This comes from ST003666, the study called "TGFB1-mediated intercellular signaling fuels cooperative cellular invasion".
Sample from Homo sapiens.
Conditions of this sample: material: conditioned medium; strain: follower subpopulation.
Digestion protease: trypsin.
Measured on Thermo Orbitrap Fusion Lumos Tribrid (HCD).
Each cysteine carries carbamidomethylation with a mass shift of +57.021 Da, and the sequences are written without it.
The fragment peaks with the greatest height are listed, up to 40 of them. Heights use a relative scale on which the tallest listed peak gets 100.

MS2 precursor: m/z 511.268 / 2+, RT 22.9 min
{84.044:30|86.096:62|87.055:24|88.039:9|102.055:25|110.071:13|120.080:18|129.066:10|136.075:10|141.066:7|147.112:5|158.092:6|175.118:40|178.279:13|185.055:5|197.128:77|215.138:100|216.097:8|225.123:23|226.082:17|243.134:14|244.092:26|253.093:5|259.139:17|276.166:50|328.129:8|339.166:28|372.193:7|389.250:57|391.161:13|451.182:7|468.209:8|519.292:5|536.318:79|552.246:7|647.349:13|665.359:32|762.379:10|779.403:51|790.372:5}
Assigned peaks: 215.138 (a2) | 536.318 (y4) | 86.096 (Imm-L/I) | 389.250 (y3) | 779.403 (y6) | 276.166 (y2) | 175.118 (y1) | 665.359 (y5) | 84.044 (Imm-E-H2O) | 339.166 (b3-H2O) | 244.092 (internal-NE) | 102.055 (a1) | 87.055 (Imm-N) | 225.123 (b2-H2O) | 120.080 (Imm-F) | 226.082 (internal-NE-H2O) | 259.139 (y2-NH3) | 243.134 (b2) | 647.349 (y5-H2O) | 391.161 (internal-NEF) | 762.379 (y6-NH3) | 468.209 (b4-H2O) | 216.097 (internal-NE-CO) | 158.092 (y1-NH3) | 519.292 (y4-NH3)
Top candidate: ELNEFLTR
Conf.: very strong
Mods: none
Calculated monoisotopic mass: 1020.5240 Da
Explained intensity: 80%